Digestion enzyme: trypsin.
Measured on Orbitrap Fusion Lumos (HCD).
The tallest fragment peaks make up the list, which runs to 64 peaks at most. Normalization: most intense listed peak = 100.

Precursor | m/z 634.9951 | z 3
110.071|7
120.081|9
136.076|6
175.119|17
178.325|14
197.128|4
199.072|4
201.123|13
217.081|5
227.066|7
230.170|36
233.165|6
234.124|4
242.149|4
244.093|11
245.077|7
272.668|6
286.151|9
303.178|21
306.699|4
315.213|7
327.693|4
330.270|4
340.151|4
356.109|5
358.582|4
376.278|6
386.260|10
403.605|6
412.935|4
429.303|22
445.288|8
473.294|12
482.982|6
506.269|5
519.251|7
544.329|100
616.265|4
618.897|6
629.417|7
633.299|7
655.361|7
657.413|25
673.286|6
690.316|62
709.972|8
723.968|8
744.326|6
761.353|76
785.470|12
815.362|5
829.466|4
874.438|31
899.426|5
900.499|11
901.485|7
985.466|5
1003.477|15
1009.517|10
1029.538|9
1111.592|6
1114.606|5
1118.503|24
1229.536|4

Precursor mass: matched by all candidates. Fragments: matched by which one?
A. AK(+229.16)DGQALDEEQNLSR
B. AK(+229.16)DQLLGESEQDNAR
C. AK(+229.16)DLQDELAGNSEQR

Choose C, AK(+229.16)DLQDELAGNSEQR. b and y ions that find a matching peak: 4 for A, 6 for B and 16 for C.

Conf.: firm, 99%
Identified fragments:
544.33 → b3
761.35 → y7
690.32 → y6
230.17 → whole tag
874.44 → y8
657.41 → b4
1118.50 → y10
429.30 → b2
303.18 → y2
175.12 → y1
1003.48 → y9
785.47 → b5
473.29 → internal K(+229.16)D
244.09 → internal QD
900.50 → b6
1029.54 → b7
286.15 → y2-NH3
519.25 → y4
245.08 → internal DE
629.42 → a4
633.30 → y5
227.07 → internal DE-H2O
673.29 → y6-NH3
744.33 → y7-NH3
272.67 → b3^2
985.47 → y9-H2O
506.27 → b7-H2O^2
217.08 → internal SE
199.07 → internal SE-H2O
242.15 → internal LQ
616.27 → y5-NH3
1229.54 → y11-NH3